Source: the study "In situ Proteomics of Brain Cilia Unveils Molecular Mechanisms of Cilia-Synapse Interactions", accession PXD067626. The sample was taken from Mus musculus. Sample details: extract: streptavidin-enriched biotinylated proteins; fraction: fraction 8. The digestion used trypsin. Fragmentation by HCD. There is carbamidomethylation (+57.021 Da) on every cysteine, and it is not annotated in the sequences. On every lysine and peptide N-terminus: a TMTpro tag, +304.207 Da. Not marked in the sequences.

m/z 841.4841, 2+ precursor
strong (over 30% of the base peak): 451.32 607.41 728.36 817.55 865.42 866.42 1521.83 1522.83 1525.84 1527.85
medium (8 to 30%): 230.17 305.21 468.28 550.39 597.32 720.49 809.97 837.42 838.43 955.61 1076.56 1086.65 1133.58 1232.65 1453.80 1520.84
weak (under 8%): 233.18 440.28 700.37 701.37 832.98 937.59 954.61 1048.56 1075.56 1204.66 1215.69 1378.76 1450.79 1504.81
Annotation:
- 305.21: intact tag
- 440.28: a1
- 451.32: y1
- 468.28: b1
- 550.39: y2
- 597.32: b2
- 607.41: y3
- 700.37: a3
- 720.49: y4
- 728.36: b3
- 817.55: y5
- 837.42: a4
- 838.43: a4 iso1
- 865.42: b4
- 866.42: b4 iso1
- 954.61: y6
- 1075.56: b6
Plausible peptides: {"YEMHPLGVK": "99%"}
Modified residues: only the fixed ones
Formula: C65[13C]14H126N14[15N]4O19S
Calculated monoisotopic mass: 1680.9518 Da
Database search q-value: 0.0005
Protein match: D-beta-hydroxybutyrate dehydrogenase, mitochondrial (Bdh1, Q80XN0)
Species: Mus musculus
Neutral mass: 1680.954 Da